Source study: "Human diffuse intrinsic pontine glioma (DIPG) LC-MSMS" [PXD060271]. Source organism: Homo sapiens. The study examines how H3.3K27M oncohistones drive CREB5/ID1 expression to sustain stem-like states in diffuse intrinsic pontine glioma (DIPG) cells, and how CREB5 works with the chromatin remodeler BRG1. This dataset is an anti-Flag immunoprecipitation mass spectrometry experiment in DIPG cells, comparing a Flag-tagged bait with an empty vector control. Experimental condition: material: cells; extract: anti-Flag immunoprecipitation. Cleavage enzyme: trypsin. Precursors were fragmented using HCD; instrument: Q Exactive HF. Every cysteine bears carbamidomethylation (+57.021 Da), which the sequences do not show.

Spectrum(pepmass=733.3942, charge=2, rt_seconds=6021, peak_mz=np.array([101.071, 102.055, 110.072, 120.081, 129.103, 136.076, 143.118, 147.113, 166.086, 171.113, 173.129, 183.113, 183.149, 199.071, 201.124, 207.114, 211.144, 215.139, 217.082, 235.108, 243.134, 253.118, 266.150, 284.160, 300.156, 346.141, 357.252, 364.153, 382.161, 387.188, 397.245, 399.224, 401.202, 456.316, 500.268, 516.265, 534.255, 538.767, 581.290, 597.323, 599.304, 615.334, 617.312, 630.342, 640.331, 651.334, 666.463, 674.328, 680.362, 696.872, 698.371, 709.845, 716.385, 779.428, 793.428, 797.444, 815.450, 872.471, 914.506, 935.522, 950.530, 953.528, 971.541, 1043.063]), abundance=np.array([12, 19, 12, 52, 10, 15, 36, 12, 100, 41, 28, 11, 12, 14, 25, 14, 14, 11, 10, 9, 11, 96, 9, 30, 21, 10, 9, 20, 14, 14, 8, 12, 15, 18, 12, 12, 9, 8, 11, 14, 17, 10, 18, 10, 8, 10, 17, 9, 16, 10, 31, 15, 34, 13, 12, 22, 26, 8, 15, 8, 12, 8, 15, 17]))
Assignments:
immonium E 102.06
immonium F 120.08
internal-GL-CO 143.12
y1 166.09
internal-GL 171.11
a2 173.13
b2-H2O 183.11
internal-ES-H2O 199.07
b2 201.12
internal-TL 215.14
internal-ES 217.08
y2-H2O 235.11
internal-LE 243.13
y2 253.12
b3-H2O 284.16
internal-GLE 300.16
y3-H2O 364.15
y3 382.16
internal-GLES 387.19
b4-H2O 397.25
internal-VGLE 399.22
internal-SDVV 401.20
y5-H2O 534.26
b6-H2O 599.30
b6 617.31
y6 651.33
b7-H2O 698.37
b7 716.39
b8-H2O 797.44
b8 815.45
b10-H2O 953.53
b10 971.54
Best candidate: VTTLSDVVVGLESF (0.99)
PTMs: none
Chemical formula: C66H108N14O23
Precursor error: +1.8 ppm
Matched intensity: 67%
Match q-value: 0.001
From protein: Elongator complex protein 4 (ELP4, Q96EB1)
Location: 317-330
Taxon: Homo sapiens
Precursor neutral mass: 1464.774 Da
Peptide ends: one end was not made by the enzyme